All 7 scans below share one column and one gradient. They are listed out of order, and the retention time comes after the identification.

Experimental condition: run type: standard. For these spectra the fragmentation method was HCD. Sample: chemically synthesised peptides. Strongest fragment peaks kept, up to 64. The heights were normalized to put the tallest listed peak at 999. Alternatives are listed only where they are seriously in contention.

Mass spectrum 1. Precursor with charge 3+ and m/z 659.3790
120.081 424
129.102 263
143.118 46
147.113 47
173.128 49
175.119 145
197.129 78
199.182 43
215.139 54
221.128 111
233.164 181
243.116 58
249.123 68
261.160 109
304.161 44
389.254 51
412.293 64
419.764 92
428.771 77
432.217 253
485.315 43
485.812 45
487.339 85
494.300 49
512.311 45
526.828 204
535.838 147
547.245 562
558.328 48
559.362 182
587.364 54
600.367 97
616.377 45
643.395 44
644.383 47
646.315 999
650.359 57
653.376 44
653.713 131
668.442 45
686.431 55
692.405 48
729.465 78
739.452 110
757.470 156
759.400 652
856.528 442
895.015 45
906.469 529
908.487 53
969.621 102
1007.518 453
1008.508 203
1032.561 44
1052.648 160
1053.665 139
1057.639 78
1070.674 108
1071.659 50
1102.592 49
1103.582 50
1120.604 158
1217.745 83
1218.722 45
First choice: GIKIFPTVLTFLVDQER - secure, 99%
Labelled peaks:
y(1) +R	175.119
y(2) +E	304.161
y(3) +Q	432.217
y(4) +D	547.245
y(5) +V	646.315
y(6) +L	759.400
y(7) +F	906.469
y(8) +T	1007.518
y(9) +L	1120.604
b(4)	412.293
b(5) +F	559.362
b(7) +PT	757.470
b(8) +V	856.528
b(8) 2+	428.771
b(9) +L	969.621
b(9) 2+	485.315
b(10) +T	1070.674
b(10) 2+	535.838
b(11) +F	1217.745
y(9)-H2O	1102.592
y(9)-NH3	1103.582
y(15)-NH3 2+	895.015
b(7)-H2O	739.452
b(8)-H2O 2+	419.764
b(10)-H2O	1052.648
b(10)-H2O 2+	526.828
b(11)-H2O 2+	600.367
a(2)	143.118
a(7)	729.465
p-H2O 3+	653.376
p-NH3 3+	653.713
int. LT-H2O	197.129
int. LT	215.139
int. TF-CO	221.128
int. IF-CO	233.164
int. TF	249.123
int. IF	261.160
int. KIF	389.254
int. PTVLT	512.311
imm F	120.081
b(9) 2+ M+1	485.812
tR = 59.8 min

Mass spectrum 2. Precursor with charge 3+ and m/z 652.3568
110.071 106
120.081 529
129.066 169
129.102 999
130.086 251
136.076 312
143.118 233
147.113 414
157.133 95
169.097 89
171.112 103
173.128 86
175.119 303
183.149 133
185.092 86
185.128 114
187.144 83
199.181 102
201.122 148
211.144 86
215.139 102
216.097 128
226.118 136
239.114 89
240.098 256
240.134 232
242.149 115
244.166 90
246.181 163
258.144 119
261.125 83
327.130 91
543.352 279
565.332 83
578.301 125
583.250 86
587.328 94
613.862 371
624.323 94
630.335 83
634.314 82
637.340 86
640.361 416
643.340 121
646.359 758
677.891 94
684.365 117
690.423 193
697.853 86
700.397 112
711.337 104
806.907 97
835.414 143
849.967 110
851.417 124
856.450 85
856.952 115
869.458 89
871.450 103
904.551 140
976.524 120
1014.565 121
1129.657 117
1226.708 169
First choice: QQSQEKPPQTLFPSIVK - secure, 99%
Labelled peaks:
y(1) +K	147.113
y(2) +V	246.181
y(5) +PSI	543.352
y(6) +F	690.423
y(8) +TL	904.551
y(10) +PQ	1129.657
y(10) 2+	565.332
y(11) +P	1226.708
y(11) 2+	613.862
y(15) 2+	849.967
y(1)-H2O	129.102
y(1)-NH3	130.086
y(4)-NH3 2+	215.139
b(2)-H2O	239.114
b(2)-NH3	240.098
b(3)-NH3	327.130
b(5)-H2O	583.250
b(6)-H2O	711.337
b(11)-H2O 2+	624.323
b(12)-H2O 2+	697.853
p-H2O 3+	646.359
int. SI-CO	173.128
int. PS	185.092
int. SI	201.122
int. QS	216.097
int. PQ	226.118
int. EK-H2O	240.134
int. EK	258.144
imm F	120.081
tR = 39.6 min

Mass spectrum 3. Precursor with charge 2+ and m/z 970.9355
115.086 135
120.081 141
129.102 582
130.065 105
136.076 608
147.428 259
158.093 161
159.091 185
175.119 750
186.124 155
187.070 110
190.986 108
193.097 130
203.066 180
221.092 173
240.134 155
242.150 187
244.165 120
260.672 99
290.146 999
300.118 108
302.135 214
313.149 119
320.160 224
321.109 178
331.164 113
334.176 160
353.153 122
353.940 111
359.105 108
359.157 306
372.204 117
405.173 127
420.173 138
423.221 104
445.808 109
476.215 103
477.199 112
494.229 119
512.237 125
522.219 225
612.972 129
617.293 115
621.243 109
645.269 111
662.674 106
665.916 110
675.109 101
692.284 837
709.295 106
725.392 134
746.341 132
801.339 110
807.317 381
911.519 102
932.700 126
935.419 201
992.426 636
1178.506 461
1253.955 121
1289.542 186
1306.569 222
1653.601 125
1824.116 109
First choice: SDVGYLQWGKDASEDDR - secure, 99%
Labelled peaks:
y(1) +R	175.119
y(2) +D	290.146
y(3) +D	405.173
y(5) +SE	621.243
y(6) +A	692.284
y(7) +D	807.317
y(9) +GK	992.426
y(10) +W	1178.506
y(11) +Q	1306.569
b(2) +SD	203.066
b(3) +V	302.135
b(4) +G	359.157
b(5) +Y	522.219
y(1)-NH3	158.093
y(11)-NH3	1289.542
y(11)-NH3 2+	645.269
b(6)-H2O	617.293
b(7)-NH3	746.341
int. GK	186.124
int. DA	187.070
int. GY-CO	193.097
int. GY	221.092
int. LQ	242.150
int. VGY	320.160
int. GYL	334.176
int. WGK	372.204
imm Y	136.076
imm W	159.091
tR = 34.0 min

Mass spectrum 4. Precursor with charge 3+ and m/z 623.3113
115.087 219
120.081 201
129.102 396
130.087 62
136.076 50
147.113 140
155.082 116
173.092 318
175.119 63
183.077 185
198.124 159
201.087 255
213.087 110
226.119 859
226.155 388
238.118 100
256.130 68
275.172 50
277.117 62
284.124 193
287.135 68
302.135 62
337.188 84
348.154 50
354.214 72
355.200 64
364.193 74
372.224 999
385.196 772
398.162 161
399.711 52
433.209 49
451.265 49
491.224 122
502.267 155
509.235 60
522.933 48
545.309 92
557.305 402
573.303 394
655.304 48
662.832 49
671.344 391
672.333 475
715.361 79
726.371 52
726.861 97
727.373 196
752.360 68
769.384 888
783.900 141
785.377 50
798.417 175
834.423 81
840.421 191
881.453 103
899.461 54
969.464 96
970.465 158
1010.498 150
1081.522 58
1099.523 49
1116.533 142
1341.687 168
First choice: EATPQPKFEAPDGQPQK - secure, 99%
Labelled peaks:
y(1) +K	147.113
y(2) +Q	275.172
y(3) +P	372.224
y(5) +GQ	557.305
y(6) +D	672.333
y(7) +P	769.384
y(7) 2+	385.196
y(8) +A	840.421
y(9) +E	969.464
y(10) +F	1116.533
y(12) +PK	1341.687
y(12) 2+	671.344
y(14) 2+ +PQ	783.900
y(14) 3+	522.933
y(15) 2+ +T	834.423
b(2) +EA	201.087
b(3) +T	302.135
b(8)	899.461
y(1)-H2O	129.102
y(1)-NH3	130.087
y(3)-H2O	354.214
y(3)-NH3	355.200
y(6)-NH3	655.304
y(7)-NH3	752.360
y(12)-NH3 2+	662.832
y(13)-H2O 2+	726.371
y(13)-NH3 2+	726.861
b(2)-H2O	183.077
b(3)-H2O	284.124
b(5)-H2O	509.235
b(8)-H2O	881.453
b(9)-H2O	1010.498
b(10)-H2O	1081.522
a(2)	173.092
int. PQ-CO	198.124
int. PD	213.087
int. PQ	226.119
int. PK	226.155
int. FE	277.117
int. FEA	348.154
int. PQPK	451.265
int. PKFE	502.267
int. PKFEA	573.303
int. PQPKFE	727.373
imm F	120.081
tR = 23.9 min

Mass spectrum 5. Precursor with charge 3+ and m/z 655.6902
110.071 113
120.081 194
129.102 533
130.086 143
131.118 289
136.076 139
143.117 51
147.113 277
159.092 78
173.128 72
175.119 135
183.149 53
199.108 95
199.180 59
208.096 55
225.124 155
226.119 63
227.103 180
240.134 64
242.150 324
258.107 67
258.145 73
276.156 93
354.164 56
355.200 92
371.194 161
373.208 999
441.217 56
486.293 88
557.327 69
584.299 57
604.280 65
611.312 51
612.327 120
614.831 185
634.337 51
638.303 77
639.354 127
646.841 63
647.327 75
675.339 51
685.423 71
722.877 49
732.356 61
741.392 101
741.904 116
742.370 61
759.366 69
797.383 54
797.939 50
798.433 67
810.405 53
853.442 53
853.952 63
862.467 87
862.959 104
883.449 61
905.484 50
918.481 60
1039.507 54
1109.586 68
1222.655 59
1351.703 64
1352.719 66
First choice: LQELGFHNNNIKAIPEK - secure, 99%
Labelled peaks:
y(1) +K	147.113
y(2) +E	276.156
y(3) +P	373.208
y(4) +I	486.293
y(5) +A	557.327
y(6) +K	685.423
y(11) 2+	639.354
y(13) 2+ +GF	741.392
y(14) 2+ +L	797.939
y(15) 2+ +E	862.467
b(2) +LQ	242.150
b(3) +E	371.194
y(1)-H2O	129.102
y(1)-NH3	130.086
y(2)-H2O	258.145
y(3)-H2O	355.200
y(15)-H2O 2+	853.442
y(15)-NH3 2+	853.952
b(2)-NH3	225.124
b(3)-NH3	354.164
int. PE-CO	199.108
int. PE	227.103
int. QE	258.107
imm H	110.071
imm F	120.081
tR = 30.2 min

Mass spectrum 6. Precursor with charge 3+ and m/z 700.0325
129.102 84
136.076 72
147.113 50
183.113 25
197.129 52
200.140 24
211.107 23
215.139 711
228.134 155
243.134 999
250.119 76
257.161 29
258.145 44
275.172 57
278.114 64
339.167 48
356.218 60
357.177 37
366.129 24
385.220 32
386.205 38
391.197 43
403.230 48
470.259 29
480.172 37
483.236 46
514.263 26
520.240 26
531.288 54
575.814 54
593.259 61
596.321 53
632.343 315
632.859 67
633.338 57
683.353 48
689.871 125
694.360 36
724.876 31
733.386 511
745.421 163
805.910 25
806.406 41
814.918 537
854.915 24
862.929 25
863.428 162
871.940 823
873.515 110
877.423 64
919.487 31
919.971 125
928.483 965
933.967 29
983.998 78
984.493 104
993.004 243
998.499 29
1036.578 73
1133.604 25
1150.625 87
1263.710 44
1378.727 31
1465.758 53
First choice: IEINYSDLNYKITQQQK - secure, 99%
Labelled peaks:
y(1) +K	147.113
y(2) +Q	275.172
y(3) +Q	403.230
y(4) +Q	531.288
y(6) +IT	745.421
y(7) +K	873.515
y(8) +Y	1036.578
y(9) +N	1150.625
y(9) 2+	575.814
y(10) +L	1263.710
y(11) +D	1378.727
y(11) 2+	689.871
y(12) +S	1465.758
y(12) 2+	733.386
y(13) 2+ +Y	814.918
y(14) 2+ +N	871.940
y(15) 2+ +I	928.483
y(16) 2+ +E	993.004
b(2) +IE	243.134
b(3) +I	356.218
b(4) +N	470.259
y(1)-H2O	129.102
y(2)-H2O	257.161
y(2)-NH3	258.145
y(3)-H2O	385.220
y(3)-NH3	386.205
y(4)-NH3	514.263
y(9)-NH3	1133.604
y(13)-H2O 2+	805.910
y(13)-NH3 2+	806.406
y(14)-H2O 2+	862.929
y(14)-NH3 2+	863.428
y(15)-NH3 2+	919.971
y(16)-H2O 2+	983.998
y(16)-NH3 2+	984.493
b(12)-H2O 2+	724.876
a(2)	215.139
p-NH3 3+	694.360
int. IN-CO	200.140
int. IN	228.134
int. NY-CO	250.119
int. NY	278.114
int. EIN-H2O	339.167
int. EIN	357.177
int. YSD	366.129
int. INY	391.197
int. NYSD	480.172
int. EINY	520.240
imm Y	136.076
tR = 36.7 min

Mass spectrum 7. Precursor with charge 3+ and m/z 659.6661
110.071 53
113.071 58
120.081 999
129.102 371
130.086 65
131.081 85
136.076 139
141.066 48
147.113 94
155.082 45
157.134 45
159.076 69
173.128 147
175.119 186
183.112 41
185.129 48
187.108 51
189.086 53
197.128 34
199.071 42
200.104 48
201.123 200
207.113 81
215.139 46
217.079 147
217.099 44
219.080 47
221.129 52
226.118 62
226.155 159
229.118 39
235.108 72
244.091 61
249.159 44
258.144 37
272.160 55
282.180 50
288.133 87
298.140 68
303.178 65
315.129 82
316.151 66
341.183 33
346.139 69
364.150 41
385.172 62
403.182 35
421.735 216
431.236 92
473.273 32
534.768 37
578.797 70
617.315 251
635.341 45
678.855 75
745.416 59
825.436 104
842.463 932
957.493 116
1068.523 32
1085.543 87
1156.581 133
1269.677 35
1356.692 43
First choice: GTFSEVSLAQDPKWQQR - secure, 99%
Labelled peaks:
y(1) +R	175.119
y(2) +Q	303.178
y(3) +Q	431.236
y(4) +W	617.315
y(5) +K	745.416
y(6) +P	842.463
y(6) 2+	421.735
y(7) +D	957.493
y(8) +Q	1085.543
y(9) +A	1156.581
y(9) 2+	578.797
y(10) +L	1269.677
y(10) 2+	635.341
y(11) +S	1356.692
y(11) 2+	678.855
b(2) +GT	159.076
y(6)-NH3	825.436
y(8)-NH3	1068.523
y(8)-NH3 2+	534.768
b(2)-H2O	141.066
b(3)-H2O	288.133
a(2)	131.081
int. LA-CO	157.134
int. SL-CO	173.128
int. SL-H2O	183.112
int. LA	185.129
int. VS	187.108
int. AQ	200.104
int. SL	201.123
int. FS-CO	207.113
int. FS-H2O	217.099
int. PK	226.155
int. EV	229.118
int. FS	235.108
int. QD	244.091
int. SLA	272.160
int. SEV-H2O	298.140
int. AQD	315.129
int. SEV	316.151
int. DPK	341.183
int. FSE-H2O	346.139
int. FSE	364.150
int. SEVS	403.182
imm F	120.081
tR = 34.7 min